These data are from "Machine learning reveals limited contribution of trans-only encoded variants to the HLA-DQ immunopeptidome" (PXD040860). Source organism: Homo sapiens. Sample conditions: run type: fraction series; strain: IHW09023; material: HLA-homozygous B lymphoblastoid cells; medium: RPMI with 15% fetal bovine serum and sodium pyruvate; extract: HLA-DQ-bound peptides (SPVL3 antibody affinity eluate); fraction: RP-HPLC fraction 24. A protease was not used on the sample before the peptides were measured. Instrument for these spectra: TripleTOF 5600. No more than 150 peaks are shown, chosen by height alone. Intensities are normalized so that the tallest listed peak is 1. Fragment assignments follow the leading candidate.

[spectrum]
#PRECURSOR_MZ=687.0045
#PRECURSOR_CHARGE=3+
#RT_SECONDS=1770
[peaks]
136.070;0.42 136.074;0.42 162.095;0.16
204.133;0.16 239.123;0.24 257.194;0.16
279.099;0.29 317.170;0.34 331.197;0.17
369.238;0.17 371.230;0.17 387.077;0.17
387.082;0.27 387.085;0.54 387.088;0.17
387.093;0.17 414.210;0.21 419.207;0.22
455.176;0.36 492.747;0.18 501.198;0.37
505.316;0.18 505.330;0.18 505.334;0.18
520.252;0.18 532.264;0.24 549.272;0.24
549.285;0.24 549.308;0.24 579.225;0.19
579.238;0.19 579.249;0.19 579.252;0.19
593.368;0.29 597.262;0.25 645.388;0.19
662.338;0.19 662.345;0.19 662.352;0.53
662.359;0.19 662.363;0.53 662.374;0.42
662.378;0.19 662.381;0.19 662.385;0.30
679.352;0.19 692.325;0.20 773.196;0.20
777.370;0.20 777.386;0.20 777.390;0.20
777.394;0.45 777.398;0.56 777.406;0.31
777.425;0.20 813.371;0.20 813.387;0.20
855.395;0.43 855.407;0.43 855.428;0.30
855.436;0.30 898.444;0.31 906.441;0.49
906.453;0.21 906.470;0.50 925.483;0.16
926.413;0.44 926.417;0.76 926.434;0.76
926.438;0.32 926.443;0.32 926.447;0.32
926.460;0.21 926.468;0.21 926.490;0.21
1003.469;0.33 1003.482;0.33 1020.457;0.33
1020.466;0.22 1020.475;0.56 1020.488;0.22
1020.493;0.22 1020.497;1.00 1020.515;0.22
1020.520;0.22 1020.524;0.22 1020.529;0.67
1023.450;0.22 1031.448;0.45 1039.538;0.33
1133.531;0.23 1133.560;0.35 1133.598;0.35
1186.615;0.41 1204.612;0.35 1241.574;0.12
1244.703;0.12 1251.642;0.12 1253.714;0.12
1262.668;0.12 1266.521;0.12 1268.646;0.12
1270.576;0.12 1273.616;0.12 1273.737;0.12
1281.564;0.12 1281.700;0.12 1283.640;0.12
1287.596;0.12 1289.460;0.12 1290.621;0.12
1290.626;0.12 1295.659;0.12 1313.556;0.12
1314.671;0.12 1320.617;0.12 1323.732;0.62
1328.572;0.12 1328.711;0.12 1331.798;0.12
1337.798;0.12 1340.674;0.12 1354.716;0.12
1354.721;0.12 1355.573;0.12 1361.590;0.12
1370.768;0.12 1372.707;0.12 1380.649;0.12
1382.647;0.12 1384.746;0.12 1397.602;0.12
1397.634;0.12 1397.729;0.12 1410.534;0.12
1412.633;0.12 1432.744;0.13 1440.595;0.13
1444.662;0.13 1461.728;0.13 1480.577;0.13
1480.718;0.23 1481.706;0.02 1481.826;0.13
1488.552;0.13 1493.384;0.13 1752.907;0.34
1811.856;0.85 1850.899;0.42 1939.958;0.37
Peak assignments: 549.272 = y4 | 662.363 = y5 +L | 777.390 = y6 +D | 906.441 = y7 +E | 1020.475 = y8 +N | 1133.560 = y9 +L | 1204.612 = y10 +A | 1480.718 = y12 +YI | 279.099 = b2 +YD | 579.238 = b5 +GKD | 855.395 = b7 +YI | 926.417 = b8 +A | 1039.538 = b9 +L | 520.252 = b9²⁺ | 1397.634 = b12 +NED | 1939.958 = b16 | 532.264 = y4-NH3 | 1003.469 = y8-NH3 | 1186.615 = y10-H2O | 419.207 = b7-H2O²⁺ | 1380.649 = b12-NH3 | 898.444 = a8 | 136.074 = imm. Y | 1481.706 = y12 iso1
Rank 1: YDGKDYIALNEDLRSWT (prob. 0.50); else YDGKDYLALNEDLRSWT (prob. 0.50)
These differ only by I and L, which have the same mass.
Observed mass: 2057.992 Da